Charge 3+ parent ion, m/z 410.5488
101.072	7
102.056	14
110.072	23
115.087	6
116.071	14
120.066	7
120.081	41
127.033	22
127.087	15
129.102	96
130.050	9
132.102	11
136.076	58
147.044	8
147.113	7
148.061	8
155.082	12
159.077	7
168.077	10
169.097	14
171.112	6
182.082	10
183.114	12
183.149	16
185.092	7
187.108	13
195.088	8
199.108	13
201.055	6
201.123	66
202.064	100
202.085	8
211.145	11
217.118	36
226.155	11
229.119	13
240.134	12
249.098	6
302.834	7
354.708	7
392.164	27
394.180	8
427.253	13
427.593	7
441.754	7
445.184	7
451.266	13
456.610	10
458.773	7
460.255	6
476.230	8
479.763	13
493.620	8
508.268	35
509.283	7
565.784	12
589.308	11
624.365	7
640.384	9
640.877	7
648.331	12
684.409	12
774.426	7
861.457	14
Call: VDGPSGKLWRD
Confidence in the match: strong
Competing matches: none in contention
Mods: none | Formula: C54H84N16O17 | Precursor error: +3.7 ppm | Matched intensity: 11% | Stretches of unproven order: G6-K7, W9-D11
Interpreted peaks: 187.108 = a2+, 476.230 = y3+, 479.763 = y8++, 508.268 = y9++, 565.784 = y10++, 589.308 = y4+, 774.426 = y6+, 861.457 = y7+

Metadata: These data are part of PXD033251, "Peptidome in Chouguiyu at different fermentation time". The material is from Siniperca chuatsi. Experimental condition: material: fermented fish (Chouguiyu); treatment: spontaneous fermentation; time: 8 days fermentation; extract: peptide extract (0.01 M HCl, ethanol deproteinised). No protease was added before measurement. Fragment spectra were generated by HCD and measured on Q Exactive HF.